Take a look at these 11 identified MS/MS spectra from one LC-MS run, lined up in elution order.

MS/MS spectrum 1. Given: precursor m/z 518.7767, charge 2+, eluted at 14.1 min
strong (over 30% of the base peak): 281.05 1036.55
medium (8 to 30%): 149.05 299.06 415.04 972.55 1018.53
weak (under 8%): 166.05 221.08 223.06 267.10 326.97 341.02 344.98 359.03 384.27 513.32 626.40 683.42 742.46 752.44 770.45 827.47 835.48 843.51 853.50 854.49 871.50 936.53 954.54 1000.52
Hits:
  RVKEIGSTM[Oxidation] (confidence 90%)
Mods: oxidation on M9
Formula: C42H77N13O15S
Precursor error: +0.5 ppm
Residues the ladder does not order: R1-K3
Marked peaks: {"166.05": "y1", "267.10": "y2", "384.27": "b3", "513.32": "b4", "626.40": "b5", "683.42": "b6", "770.45": "b7", "871.50": "b8", "752.44": "b7-H2O", "742.46": "a7", "843.51": "a8", "1036.55": "parent"}

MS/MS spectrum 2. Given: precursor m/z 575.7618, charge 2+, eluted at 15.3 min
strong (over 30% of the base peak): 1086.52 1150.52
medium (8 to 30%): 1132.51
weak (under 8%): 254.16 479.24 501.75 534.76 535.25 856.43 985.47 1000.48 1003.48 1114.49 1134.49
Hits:
  RPRSETEEM[Oxidation] (confidence 90%)
Mods: oxidation on M9
Formula: C44H75N15O19S
Precursor error: +0.5 ppm
Residues the ladder does not order: R1-P2, R3-E7
Marked peaks: {"254.16": "b2", "856.43": "b7", "985.47": "b8", "1150.52": "parent"}

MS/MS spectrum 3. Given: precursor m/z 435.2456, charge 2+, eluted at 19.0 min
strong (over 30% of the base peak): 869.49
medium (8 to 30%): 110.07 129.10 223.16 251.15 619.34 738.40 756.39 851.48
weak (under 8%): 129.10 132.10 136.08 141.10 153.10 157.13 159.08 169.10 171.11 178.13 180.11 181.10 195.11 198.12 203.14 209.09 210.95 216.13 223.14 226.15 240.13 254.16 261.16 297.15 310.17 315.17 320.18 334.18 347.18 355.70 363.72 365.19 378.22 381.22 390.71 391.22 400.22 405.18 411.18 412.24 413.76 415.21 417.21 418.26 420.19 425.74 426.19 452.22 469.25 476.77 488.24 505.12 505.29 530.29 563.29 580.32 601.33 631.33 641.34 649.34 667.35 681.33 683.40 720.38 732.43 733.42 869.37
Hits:
  HLNSKSAL (confidence 99%)
Mods: none
Formula: C37H64N12O12
Precursor error: -0.0 ppm
Residues the ladder does not order: none
Marked peaks: {"132.10": "y1", "203.14": "y2", "418.26": "y4", "505.29": "y5", "619.34": "y6", "732.43": "y7", "251.15": "b2", "365.19": "b3", "452.22": "b4", "580.32": "b5", "667.35": "b6", "334.18": "b6++", "738.40": "b7", "601.33": "y6-H2O", "347.18": "b3-H2O", "563.29": "b5-NH3", "649.34": "b6-H2O", "720.38": "b7-H2O", "223.16": "a2", "297.15": "internal LNS-H2O", "315.17": "internal LNS", "417.21": "internal NSKS", "110.07": "imm(H)"}

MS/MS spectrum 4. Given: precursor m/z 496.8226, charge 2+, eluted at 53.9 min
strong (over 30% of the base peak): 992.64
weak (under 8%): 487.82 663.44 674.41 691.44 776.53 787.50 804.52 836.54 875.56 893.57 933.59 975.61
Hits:
  RPRAPIIAV (confidence 90%)
Mods: none
Formula: C45H81N15O10
Precursor error: +1.6 ppm
Residues the ladder does not order: P2-I6
Marked peaks: {"836.54": "y8", "691.44": "b6", "804.52": "b7", "875.56": "b8", "674.41": "b6-NH3", "787.50": "b7-NH3", "663.44": "a6", "776.53": "a7", "487.82": "parent-H2O++", "992.64": "parent"}

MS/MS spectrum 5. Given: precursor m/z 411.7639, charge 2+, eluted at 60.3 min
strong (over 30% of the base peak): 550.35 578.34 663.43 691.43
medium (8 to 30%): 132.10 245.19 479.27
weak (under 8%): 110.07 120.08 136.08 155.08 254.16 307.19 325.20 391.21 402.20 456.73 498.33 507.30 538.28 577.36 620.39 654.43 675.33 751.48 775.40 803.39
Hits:
  APRPGVLL (confidence 99%)
Mods: none
Formula: C38H67N11O9
Precursor error: +1.1 ppm
Residues the ladder does not order: P4-G5
Marked peaks: {"132.10": "y1", "245.19": "y2", "498.33": "y5", "654.43": "y6", "751.48": "y7", "325.20": "b3", "479.27": "b5", "578.34": "b6", "691.43": "b7", "307.19": "b3-H2O", "550.35": "a6", "663.43": "a7", "155.08": "internal PG", "254.16": "internal PR", "507.30": "internal PRPGV", "620.39": "internal PRPGVL"}
Probably mixed in: RSFFHQHYL, charge 3, m/z 412.21; its peaks: b3 391.21, b4 538.28, b5 675.33, b6 803.39

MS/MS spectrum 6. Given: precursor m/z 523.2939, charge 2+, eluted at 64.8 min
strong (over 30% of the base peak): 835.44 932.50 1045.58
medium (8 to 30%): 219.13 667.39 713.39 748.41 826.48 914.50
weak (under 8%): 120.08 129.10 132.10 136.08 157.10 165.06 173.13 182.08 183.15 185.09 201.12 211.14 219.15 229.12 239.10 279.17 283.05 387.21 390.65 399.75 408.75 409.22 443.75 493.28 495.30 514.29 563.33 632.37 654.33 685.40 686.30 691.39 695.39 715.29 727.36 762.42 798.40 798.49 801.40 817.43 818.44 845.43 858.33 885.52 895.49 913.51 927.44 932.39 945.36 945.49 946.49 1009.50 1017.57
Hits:
  LPSGQRAGFL (confidence 99%)
Mods: none
Formula: C47H76N14O13
Precursor error: +1.5 ppm
Residues the ladder does not order: R6-G8
Marked peaks: {"132.10": "y1", "279.17": "y2", "563.33": "y5", "691.39": "y6", "748.41": "y7", "835.44": "y8", "932.50": "y9", "211.14": "b2", "817.43": "y8-H2O", "409.22": "y8-H2O++", "183.15": "a2", "514.29": "parent-H2O++", "1045.58": "parent", "157.10": "internal PS-CO", "185.09": "internal PS", "120.08": "imm(F)"}

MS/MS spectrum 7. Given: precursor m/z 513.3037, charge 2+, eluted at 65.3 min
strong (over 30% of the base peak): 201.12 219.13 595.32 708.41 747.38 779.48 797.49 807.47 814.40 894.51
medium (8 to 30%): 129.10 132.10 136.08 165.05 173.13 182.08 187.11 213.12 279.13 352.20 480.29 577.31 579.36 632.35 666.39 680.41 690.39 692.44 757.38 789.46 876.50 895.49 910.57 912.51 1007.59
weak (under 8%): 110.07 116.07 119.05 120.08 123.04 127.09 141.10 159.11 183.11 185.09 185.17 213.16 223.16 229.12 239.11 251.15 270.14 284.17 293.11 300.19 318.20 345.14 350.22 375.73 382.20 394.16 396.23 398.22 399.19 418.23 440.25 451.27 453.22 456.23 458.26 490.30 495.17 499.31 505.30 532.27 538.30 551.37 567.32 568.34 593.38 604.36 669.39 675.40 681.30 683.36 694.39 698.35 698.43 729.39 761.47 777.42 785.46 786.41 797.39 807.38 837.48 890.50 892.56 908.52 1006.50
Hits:
  DLKTHIVSI (confidence 99%)
Mods: none
Formula: C46H80N12O14
Precursor error: +1.1 ppm
Residues the ladder does not order: none
Marked peaks: {"132.10": "y1", "219.13": "y2", "318.20": "y3", "568.34": "y5", "669.39": "y6", "797.49": "y7", "910.57": "y8", "229.12": "b2", "458.26": "b4", "595.32": "b5", "708.41": "b6", "807.47": "b7", "894.51": "b8", "300.19": "y3-H2O", "779.48": "y7-H2O", "892.56": "y8-H2O", "440.25": "b4-H2O", "577.31": "b5-H2O", "690.39": "b6-H2O", "789.46": "b7-H2O", "876.50": "b8-H2O", "201.12": "a2", "567.32": "a5", "680.41": "a6", "159.11": "internal VS-CO", "185.17": "internal IV-CO", "187.11": "internal VS", "213.16": "internal IV", "223.16": "internal HI-CO", "239.11": "internal TH", "251.15": "internal HI", "350.22": "internal HIV", "352.20": "internal THI", "451.27": "internal THIV", "480.29": "internal LKTH", "110.07": "imm(H)"}

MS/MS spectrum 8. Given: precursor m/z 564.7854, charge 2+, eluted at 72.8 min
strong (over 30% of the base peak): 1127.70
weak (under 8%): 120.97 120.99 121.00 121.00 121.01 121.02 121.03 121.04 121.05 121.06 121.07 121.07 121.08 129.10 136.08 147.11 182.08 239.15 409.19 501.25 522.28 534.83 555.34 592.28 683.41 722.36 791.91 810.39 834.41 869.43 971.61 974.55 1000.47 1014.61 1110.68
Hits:
  KMFAEIMMK (confidence 90%)
Mods: none
Formula: C50H85N11O12S3
Precursor error: +1.9 ppm
Residues the ladder does not order: A4-E5
Marked peaks: {"147.11": "y1", "409.19": "y3", "522.28": "y4", "722.36": "y6", "869.43": "y7", "1000.47": "y8", "129.10": "y1-H2O"}

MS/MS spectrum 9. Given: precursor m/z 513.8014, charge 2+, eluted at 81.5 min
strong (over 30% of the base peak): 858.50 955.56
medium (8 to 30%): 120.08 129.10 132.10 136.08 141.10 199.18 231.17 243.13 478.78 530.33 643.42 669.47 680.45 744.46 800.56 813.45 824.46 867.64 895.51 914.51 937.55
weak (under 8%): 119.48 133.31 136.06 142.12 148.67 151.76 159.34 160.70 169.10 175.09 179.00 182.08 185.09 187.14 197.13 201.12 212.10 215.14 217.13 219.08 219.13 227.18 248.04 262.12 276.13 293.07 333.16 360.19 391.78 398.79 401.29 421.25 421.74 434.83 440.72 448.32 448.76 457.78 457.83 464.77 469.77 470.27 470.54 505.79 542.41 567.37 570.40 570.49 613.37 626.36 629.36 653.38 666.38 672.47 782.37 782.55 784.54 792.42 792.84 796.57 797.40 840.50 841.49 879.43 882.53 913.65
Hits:
  APNTLRLEI (confidence 99%)
Mods: none
Formula: C45H79N13O14
Precursor error: +1.3 ppm
Residues the ladder does not order: L7-E8
Marked peaks: {"132.10": "y1", "530.33": "y4", "643.42": "y5", "744.46": "y6", "858.50": "y7", "955.56": "y8", "169.10": "b2", "653.38": "b6", "895.51": "b8", "243.13": "y2-H2O", "840.50": "y7-H2O", "841.49": "y7-NH3", "937.55": "y8-H2O", "469.77": "y8-NH3++", "141.10": "a2", "187.14": "internal TL-CO", "197.13": "internal TL-H2O", "212.10": "internal PN", "215.14": "internal TL"}

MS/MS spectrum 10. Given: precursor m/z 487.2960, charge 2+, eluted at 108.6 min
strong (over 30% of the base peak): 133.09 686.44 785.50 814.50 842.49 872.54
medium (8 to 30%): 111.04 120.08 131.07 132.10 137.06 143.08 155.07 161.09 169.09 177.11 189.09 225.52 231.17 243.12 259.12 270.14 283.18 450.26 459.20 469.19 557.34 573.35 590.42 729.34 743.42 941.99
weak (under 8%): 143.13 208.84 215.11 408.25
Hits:
  TSVLRWVL (confidence 99%)
Mods: none
Formula: C46H76N12O11
Precursor error: +1.8 ppm
Residues the ladder does not order: none
Marked peaks: {"132.10": "y1", "231.17": "y2", "573.35": "y4", "686.44": "y5", "785.50": "y6", "872.54": "y7", "189.09": "b2", "557.34": "b5", "743.42": "b6", "842.49": "b7", "270.14": "b3-H2O", "161.09": "a2", "814.50": "a7"}

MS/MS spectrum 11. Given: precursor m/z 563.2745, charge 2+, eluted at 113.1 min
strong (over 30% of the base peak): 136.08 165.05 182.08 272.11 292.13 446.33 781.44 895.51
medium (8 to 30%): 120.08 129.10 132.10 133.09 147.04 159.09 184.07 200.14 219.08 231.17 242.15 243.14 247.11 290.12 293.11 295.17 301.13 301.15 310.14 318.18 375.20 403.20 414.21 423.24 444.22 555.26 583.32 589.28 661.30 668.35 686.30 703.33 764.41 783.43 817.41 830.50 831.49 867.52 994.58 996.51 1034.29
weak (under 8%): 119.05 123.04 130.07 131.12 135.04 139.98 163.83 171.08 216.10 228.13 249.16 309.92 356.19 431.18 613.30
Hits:
  MSALWNLQY (confidence 99%)
Mods: none
Formula: C52H76N12O14S
Precursor error: +1.8 ppm
Residues the ladder does not order: M1-S2
Marked peaks: {"182.08": "y1", "310.14": "y2", "219.08": "b2", "290.12": "b3", "403.20": "b4", "589.28": "b5", "703.33": "b6", "292.13": "y2-H2O", "293.11": "y2-NH3", "272.11": "b3-H2O", "686.30": "b6-NH3", "375.20": "a4", "356.19": "internal NLQ", "414.21": "internal LWN", "136.08": "imm(Y)", "159.09": "imm(W)"}

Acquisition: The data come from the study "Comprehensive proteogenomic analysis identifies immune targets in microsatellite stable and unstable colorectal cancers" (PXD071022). Organism of origin: Homo sapiens. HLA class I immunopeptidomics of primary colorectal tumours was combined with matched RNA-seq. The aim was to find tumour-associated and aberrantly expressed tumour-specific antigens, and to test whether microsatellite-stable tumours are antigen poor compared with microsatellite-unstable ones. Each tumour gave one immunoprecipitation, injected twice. The sample: material: primary tumor tissue (colon); clinical group: colorectal adenocarcinoma; extract: HLA class I peptides (W6/32 immunoprecipitation). The peptides under study were measured in the absence of a protease digestion step. Mass spectrometer: Orbitrap Ascend.